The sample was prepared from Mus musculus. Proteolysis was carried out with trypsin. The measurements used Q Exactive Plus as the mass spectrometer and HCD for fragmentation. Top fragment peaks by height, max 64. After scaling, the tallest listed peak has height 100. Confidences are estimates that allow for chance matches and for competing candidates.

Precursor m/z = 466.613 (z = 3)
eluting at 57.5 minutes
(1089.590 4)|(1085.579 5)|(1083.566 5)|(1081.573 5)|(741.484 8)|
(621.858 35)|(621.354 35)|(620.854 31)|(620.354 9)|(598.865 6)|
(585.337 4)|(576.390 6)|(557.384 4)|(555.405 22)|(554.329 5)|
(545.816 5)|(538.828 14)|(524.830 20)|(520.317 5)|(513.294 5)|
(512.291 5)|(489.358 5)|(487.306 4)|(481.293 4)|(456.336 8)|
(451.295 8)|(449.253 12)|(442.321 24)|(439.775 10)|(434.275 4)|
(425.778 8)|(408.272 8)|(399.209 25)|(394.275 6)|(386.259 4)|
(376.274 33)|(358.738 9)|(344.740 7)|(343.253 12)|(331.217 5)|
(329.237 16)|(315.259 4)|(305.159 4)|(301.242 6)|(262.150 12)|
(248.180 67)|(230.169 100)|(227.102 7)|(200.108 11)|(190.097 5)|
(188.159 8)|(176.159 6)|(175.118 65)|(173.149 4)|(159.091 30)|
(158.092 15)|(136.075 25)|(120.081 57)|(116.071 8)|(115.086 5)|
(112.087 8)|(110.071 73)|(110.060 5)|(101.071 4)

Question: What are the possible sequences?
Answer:
1) [+229.1629]-EK[+229.1629]VNFFR (99%)

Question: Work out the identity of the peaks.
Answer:
* 175.118 = y1
* 520.317 = y6(2+)
* 358.738 = b2(2+)
* 408.272 = b3(2+)
* 538.828 = b5(2+)
* 158.092 = y1-NH3
* 305.159 = y2-NH3
* 331.217 = a1
* 112.087 = immonium R-NH3
* 120.081 = immonium F
* 230.169 = intact tag

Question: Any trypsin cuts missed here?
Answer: 1 missed: after K2.

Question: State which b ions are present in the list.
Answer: b2, b3 and b5.

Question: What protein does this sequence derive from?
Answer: Probable ATP-dependent RNA helicase DDX52 (Ddx52, Q8K301), residues 139 to 145.

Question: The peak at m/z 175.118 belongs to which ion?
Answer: mz=175.118; ion=y1; description=the last residue (R), charge 1+